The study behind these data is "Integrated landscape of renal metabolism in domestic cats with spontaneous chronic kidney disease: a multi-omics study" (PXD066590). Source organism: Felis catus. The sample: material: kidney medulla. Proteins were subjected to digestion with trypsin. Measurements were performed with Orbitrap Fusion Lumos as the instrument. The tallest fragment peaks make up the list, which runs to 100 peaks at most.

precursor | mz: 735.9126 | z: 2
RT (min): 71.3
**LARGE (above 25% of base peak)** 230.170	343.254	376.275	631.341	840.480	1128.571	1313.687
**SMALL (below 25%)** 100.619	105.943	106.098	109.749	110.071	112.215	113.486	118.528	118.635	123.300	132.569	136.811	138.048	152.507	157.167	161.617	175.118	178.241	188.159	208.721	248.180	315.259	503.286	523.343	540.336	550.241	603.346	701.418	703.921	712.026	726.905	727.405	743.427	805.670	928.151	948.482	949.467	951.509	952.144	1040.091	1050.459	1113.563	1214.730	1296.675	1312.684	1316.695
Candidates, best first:
1. (+229.16)-IC(+57.02)QPGYFK(+229.16), probability 99%
Modifications: a TMT 6/10/11-plex tag on the N-terminus, carbamidomethylation on C2 and a TMT 6/10/11-plex tag on K8
Theoretical neutral mass: 1469.8107 Da
Precursor mass error: -0.0 ppm
Backbone bonds with an ion: 6 of 7
From protein: EGF-like domain-containing protein (LRP2, A0ABI8A380)
Residues: 3634-3641
Measured neutral mass: 1469.811 Da
Residues whose order the peaks leave open: G5-Y6
Assignments:
cleaved tag: 230.170
a1+: 315.259
b1+: 343.254
y1+: 376.275
b2+: 503.286
y2+: 523.343
a3+: 603.346
b3+: 631.341
prec-H2O++: 726.905
prec-NH3++: 727.405
y4+: 743.427
y5+: 840.480
b6+: 948.482
y6-NH3+: 951.509
y7+: 1128.571